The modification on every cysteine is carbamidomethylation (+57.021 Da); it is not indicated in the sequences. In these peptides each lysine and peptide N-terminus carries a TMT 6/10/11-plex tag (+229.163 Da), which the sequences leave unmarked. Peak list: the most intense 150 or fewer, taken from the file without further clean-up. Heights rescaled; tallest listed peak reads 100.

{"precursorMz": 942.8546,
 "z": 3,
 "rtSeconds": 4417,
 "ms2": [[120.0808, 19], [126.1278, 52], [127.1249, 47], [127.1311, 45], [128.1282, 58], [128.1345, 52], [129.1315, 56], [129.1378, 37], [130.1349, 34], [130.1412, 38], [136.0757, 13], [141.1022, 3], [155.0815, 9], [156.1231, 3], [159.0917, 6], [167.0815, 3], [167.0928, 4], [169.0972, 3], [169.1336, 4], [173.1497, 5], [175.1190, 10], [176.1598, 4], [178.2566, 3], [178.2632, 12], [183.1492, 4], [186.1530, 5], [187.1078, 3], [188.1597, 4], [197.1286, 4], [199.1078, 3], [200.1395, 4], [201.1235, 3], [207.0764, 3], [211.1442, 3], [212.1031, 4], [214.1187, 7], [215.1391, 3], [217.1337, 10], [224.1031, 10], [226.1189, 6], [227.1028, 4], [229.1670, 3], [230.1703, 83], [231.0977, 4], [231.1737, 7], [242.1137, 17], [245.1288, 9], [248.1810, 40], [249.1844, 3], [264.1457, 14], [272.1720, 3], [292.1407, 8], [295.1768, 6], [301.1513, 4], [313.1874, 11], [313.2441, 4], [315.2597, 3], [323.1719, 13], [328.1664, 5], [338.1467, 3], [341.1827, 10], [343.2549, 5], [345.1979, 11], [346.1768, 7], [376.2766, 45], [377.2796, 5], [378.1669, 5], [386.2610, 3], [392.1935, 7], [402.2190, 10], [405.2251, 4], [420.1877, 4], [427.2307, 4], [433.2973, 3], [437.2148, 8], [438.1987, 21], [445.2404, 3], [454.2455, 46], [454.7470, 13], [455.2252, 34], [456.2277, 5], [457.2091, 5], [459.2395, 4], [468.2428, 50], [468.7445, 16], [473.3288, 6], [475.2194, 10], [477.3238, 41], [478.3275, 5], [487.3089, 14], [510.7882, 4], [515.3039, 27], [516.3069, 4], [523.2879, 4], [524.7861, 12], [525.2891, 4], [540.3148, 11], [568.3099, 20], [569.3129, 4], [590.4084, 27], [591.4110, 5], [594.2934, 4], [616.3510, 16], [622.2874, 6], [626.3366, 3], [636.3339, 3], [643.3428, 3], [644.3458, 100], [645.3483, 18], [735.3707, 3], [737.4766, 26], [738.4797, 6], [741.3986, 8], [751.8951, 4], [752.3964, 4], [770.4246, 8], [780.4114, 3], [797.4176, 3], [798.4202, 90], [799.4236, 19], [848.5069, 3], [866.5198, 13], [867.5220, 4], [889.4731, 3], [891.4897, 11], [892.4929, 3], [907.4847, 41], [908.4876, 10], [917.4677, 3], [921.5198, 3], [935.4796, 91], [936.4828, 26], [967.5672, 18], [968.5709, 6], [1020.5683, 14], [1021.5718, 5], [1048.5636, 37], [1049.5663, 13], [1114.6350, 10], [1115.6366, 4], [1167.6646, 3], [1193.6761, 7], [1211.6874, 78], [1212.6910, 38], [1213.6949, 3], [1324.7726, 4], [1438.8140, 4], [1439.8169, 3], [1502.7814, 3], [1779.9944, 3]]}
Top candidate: DGIEPGHIPGSVNIPFTEFLTK 99%
Modifications: only the fixed ones | Molecular formula: C125[13C]8H206N28[15N]2O37 | Calculated monoisotopic mass: 2825.5369 Da | Matched intensity: 82% | Neutral mass: 2825.542 Da | Order not fixed by the main ion series: P9-V12
Matched peaks: 376.2766 = y(1) | 477.3238 = y(2) | 590.4084 = y(3) | 737.4766 = y(4) | 866.5198 = y(5) | 967.5672 = y(6) | 1114.6350 = y(7) | 1211.6874 = y(8) | 1324.7726 = y(9) | 1438.8140 = y(10) | 345.1979 = b(1) | 402.2190 = b(2) | 515.3039 = b(3) | 644.3458 = b(4) | 741.3986 = b(5) | 798.4202 = b(6) | 935.4796 = b(7) | 468.2428 = b(7)(2+) | 1048.5636 = b(8) | 524.7861 = b(8)(2+) | 1502.7814 = b(13) | 751.8951 = b(13)(2+) | 848.5069 = y(5)-H2O | 1193.6761 = y(8)-H2O | 626.3366 = b(4)-H2O | 780.4114 = b(6)-H2O | 917.4677 = b(7)-H2O | 459.2395 = b(7)-H2O(2+) | 636.3339 = b(11)-H2O(2+) | 487.3089 = a(3) | 616.3510 = a(4) | 770.4246 = a(6) | 907.4847 = a(7) | 1020.5683 = a(8) | 155.0815 = internal PG | 169.0972 = internal SV-H2O | 183.1492 = internal IP-CO | 187.1078 = internal SV | 197.1286 = internal LT-H2O | 199.1078 = internal EP-CO | 211.1442 = internal IP | 214.1187 = internal VN | 215.1391 = internal LT | 217.1337 = internal PF-CO | 224.1031 = internal PGS-H2O | 227.1028 = internal EP | 231.0977 = internal TE | 242.1137 = internal PGS | 245.1288 = internal PF | 292.1407 = internal PGH | 301.1513 = internal SVN | 328.1664 = internal PFT-H2O | 341.1827 = internal PGSV | 346.1768 = internal PFT | 378.1669 = internal FTE | 405.2251 = internal PGHI | 455.2252 = internal PGSVN | 475.2194 = internal PFTE | 568.3099 = internal PGSVNI | 622.2874 = internal PFTEF | 735.3707 = internal PFTEFL | 120.0808 = immonium F | 230.1703 = intact tag | 126.1278 = reporter | 127.1249 = reporter | 127.1311 = reporter | 128.1282 = reporter | 128.1345 = reporter | 129.1315 = reporter | 129.1378 = reporter | 130.1349 = reporter | 130.1412 = reporter | 231.1737 = intact tag isotope | 377.2796 = y(1) isotope | 456.2277 = internal PGSVN isotope | 468.7445 = b(7)(2+) isotope | 478.3275 = y(2) isotope | 516.3069 = b(3) isotope | 525.2891 = b(8)(2+) isotope | 569.3129 = internal PGSVNI isotope | 591.4110 = y(3) isotope | 645.3483 = b(4) isotope | 738.4797 = y(4) isotope | 752.3964 = b(13)(2+) isotope | 799.4236 = b(6) isotope | 867.5220 = y(5) isotope | 908.4876 = a(7) isotope | 936.4828 = b(7) isotope | 968.5709 = y(6) isotope | 1021.5718 = a(8) isotope | 1049.5663 = b(8) isotope | 1115.6366 = y(7) isotope | 1212.6910 = y(8) isotope | 1213.6949 = y(8) 2nd isotope | 1439.8169 = y(10) isotope

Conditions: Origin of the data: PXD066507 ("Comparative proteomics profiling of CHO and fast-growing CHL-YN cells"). The material is from Cricetulus griseus. Sample conditions: tmt channels: CHO-K1-IgG cells, CHL-YN-IgG cells, lung tissue (triplicates); fraction: 12. The proteins were cleaved with trypsin. Fragmentation: HCD; instrument: Orbitrap Fusion Lumos.